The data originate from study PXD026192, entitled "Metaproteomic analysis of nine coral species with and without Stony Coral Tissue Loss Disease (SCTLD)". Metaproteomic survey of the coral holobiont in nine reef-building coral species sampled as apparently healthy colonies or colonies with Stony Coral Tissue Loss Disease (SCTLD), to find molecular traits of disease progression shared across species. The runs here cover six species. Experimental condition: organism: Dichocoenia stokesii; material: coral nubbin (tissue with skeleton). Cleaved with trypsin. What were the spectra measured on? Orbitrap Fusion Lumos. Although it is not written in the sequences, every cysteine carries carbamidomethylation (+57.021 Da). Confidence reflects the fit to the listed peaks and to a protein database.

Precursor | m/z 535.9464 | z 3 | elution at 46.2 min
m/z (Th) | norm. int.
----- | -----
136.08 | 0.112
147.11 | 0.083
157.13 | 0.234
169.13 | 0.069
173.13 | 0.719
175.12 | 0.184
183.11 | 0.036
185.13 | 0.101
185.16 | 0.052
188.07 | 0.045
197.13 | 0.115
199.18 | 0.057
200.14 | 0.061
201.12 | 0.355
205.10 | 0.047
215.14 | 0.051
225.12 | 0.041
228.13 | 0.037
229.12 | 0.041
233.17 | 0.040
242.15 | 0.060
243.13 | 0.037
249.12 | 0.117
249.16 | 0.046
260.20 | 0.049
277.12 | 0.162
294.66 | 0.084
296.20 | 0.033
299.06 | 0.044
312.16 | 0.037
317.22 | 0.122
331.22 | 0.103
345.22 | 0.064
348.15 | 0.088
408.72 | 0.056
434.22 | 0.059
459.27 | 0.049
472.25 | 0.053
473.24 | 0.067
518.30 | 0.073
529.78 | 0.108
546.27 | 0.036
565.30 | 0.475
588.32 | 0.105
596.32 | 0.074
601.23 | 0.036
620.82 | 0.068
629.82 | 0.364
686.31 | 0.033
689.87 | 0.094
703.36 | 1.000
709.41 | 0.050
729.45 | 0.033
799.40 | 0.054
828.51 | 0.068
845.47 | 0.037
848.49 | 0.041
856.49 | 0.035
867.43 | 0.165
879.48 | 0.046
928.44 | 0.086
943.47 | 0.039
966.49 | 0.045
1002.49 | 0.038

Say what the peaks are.
y1 (175.12); y2 (331.22); y4 (588.32); y4++ (294.66); y6++ (408.72); y7++ (473.24); y8++ (529.78); y9++ (565.30); y10++ (629.82); b2 (201.12); y5-NH3 (686.31); y6-NH3 (799.40); y7-NH3 (928.44); y10-H2O++ (620.82); b2-H2O (183.11); a2 (173.13); internal AI-CO (157.13); internal AI (185.13); internal IE-CO (215.14); internal IE-H2O (225.12); internal LD (229.12); internal IE (243.13); internal FE-CO (249.12); internal FE (277.12); internal FEA (348.15)

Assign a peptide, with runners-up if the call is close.
SLFEAIELDQERR
Match confidence: almost certain, 99%